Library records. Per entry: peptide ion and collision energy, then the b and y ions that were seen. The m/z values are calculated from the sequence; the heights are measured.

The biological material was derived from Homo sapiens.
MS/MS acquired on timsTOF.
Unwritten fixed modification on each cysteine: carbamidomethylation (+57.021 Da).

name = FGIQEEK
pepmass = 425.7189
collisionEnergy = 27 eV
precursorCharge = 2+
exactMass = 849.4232
mass | rel. int. | Ion
:--- | :--- | :---
205.097 | 152 | b2
276.155 | 67 | y2
405.198 | 80 | y3
533.257 | 99 | y4
646.341 | 153 | y5
703.362 | 999 | y6
704.325 | 73 | b6
//

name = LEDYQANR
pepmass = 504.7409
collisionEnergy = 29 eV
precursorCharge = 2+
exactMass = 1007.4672
mass | rel. int. | Ion
:--- | :--- | :---
358.161 | 306 | b3
360.199 | 193 | y3
488.258 | 134 | y4
521.224 | 489 | b4
649.283 | 190 | b5
651.321 | 359 | y5
766.348 | 165 | y6
895.390 | 999 | y7
//

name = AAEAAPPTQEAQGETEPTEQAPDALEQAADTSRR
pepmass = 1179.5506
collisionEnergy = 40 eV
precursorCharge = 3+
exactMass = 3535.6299
mass | rel. int. | Ion
:--- | :--- | :---
414.198 | 497 | b5
511.251 | 296 | b6
573.797 | 396 | y10^2
608.304 | 378 | b7
705.364 | 556 | y6
709.352 | 307 | b8
715.355 | 396 | y13^2
814.903 | 384 | y15^2
1042.996 | 999 | y19^2
1158.041 | 603 | y21^2
1351.612 | 786 | b14
1452.660 | 272 | b15
1562.227 | 633 | y29^2
1633.264 | 390 | y31^2
//

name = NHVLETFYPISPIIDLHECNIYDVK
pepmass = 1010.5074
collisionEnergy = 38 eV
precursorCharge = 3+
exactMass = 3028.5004
mass | rel. int. | Ion
:--- | :--- | :---
246.181 | 509 | y2
252.109 | 458 | b2
351.178 | 425 | b3
464.262 | 580 | b4
502.745 | 999 | b8^2
524.271 | 574 | y4
593.304 | 483 | b5
645.811 | 632 | y10^2
651.330 | 567 | b11^2
694.352 | 445 | b6
841.420 | 490 | b7
864.935 | 580 | y14^2
911.429 | 425 | y7
926.996 | 374 | b16^2
1004.484 | 297 | b8
1013.519 | 767 | y17^2
1040.472 | 445 | y8
1095.051 | 322 | y18^2
1168.585 | 322 | y19^2
1177.531 | 445 | y9
1219.109 | 251 | y20^2
1283.630 | 606 | y21^2
1340.172 | 580 | y22^2
1389.707 | 735 | y23^2
1392.671 | 251 | b23^2
1405.642 | 322 | y11
1442.205 | 335 | b24^2
1518.726 | 174 | y12
//

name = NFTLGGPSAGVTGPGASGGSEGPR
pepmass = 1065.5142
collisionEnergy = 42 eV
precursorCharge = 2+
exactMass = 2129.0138
mass | rel. int. | Ion
:--- | :--- | :---
329.193 | 411 | y3
476.250 | 705 | b4
590.293 | 588 | b6
659.311 | 999 | y7
687.346 | 960 | b7
746.343 | 774 | y8
845.415 | 705 | b9
874.401 | 264 | y10
971.454 | 343 | y11
1001.505 | 617 | b11
1028.476 | 548 | y12
1102.553 | 783 | b12
1129.523 | 607 | y13
1159.574 | 529 | b13
1228.592 | 372 | y14
1285.613 | 411 | y15
1471.718 | 725 | b17
1654.778 | 431 | y20
//

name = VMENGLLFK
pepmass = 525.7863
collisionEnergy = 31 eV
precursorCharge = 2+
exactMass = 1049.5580
mass | rel. int. | Ion
:--- | :--- | :---
294.181 | 999 | y2
407.265 | 310 | y3
520.349 | 741 | y4
577.371 | 734 | y5
691.414 | 711 | y6
820.456 | 507 | y7
904.460 | 272 | b8
951.497 | 605 | y8
//

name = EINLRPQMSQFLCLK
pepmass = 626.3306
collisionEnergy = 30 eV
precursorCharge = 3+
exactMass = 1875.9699
mass | rel. int. | Ion
:--- | :--- | :---
260.197 | 348 | y2
357.177 | 201 | b3
420.228 | 375 | y3
533.312 | 602 | y4
626.315 | 852 | y10^2
626.362 | 157 | b5
680.380 | 478 | y5
704.365 | 434 | y11^2
760.907 | 803 | y12^2
808.439 | 266 | y6
809.397 | 483 | b13^2
817.929 | 999 | y13^2
851.473 | 315 | b7
874.471 | 543 | y14^2
895.471 | 337 | y7
982.514 | 168 | b8
1026.511 | 233 | y8
1197.604 | 429 | b10
1251.622 | 201 | y10
//

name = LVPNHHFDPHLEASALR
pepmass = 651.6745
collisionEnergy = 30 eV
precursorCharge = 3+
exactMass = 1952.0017
mass | rel. int. | Ion
:--- | :--- | :---
448.751 | 354 | y8^2
497.277 | 999 | y9^2
517.309 | 245 | y5
628.325 | 386 | y11^2
646.352 | 435 | y6
698.373 | 256 | b6
759.436 | 330 | y7
765.384 | 221 | y13^2
797.892 | 309 | b14^2
822.406 | 270 | y14^2
870.932 | 358 | y15^2
896.495 | 270 | y8
960.469 | 358 | b8
993.548 | 161 | y9
1108.575 | 109 | y10
//

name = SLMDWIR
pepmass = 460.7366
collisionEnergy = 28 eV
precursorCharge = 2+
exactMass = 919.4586
mass | rel. int. | Ion
:--- | :--- | :---
288.203 | 242 | y2
332.164 | 552 | b3
474.282 | 589 | y3
589.309 | 463 | y4
720.350 | 999 | y5
833.434 | 174 | y6
//

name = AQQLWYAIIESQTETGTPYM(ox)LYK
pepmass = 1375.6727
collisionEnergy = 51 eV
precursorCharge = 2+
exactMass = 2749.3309
mass | rel. int. | Ion
:--- | :--- | :---
830.412 | 845 | y6
988.481 | 569 | y8
1089.529 | 999 | y9
1218.571 | 430 | y10
1447.677 | 891 | y12
//

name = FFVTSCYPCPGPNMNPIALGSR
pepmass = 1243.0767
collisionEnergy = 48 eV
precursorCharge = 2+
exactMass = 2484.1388
mass | rel. int. | Ion
:--- | :--- | :---
432.257 | 833 | y4
503.294 | 587 | y5
713.430 | 999 | y7
1162.470 | 675 | b9
1169.609 | 272 | y11
1316.544 | 386 | b11
1323.684 | 543 | y13
1580.767 | 350 | y15
//